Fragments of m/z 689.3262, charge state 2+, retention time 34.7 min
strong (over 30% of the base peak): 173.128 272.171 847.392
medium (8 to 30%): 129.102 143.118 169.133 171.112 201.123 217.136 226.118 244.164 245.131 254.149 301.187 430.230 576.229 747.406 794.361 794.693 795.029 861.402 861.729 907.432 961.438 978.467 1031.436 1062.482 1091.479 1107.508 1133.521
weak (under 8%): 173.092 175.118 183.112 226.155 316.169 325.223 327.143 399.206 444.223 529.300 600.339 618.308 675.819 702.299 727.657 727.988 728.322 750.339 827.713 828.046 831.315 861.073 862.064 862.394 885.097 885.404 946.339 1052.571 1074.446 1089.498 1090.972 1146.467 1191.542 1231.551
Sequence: LMATNPSEFDPR (confidence 99%)
Chemical formula: C59H92N16O20S | Bonds covered: 7 of 11 | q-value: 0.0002 | Order not fixed by the main ion series: L1-M2, S7-D10
Labelled peaks: 175.118 y1 +R; 272.171 y2 +P; 750.339 y6; 847.392 y7 +P; 961.438 y8 +N; 1062.482 y9 +T; 1133.521 y10 +A; 245.131 b2 +LM; 316.169 b3 +A; 399.206 b4-H2O; 217.136 a2; 576.229 internal PSEFD

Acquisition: Digestion enzyme: trypsin. These are HCD spectra acquired on LTQ Orbitrap Elite.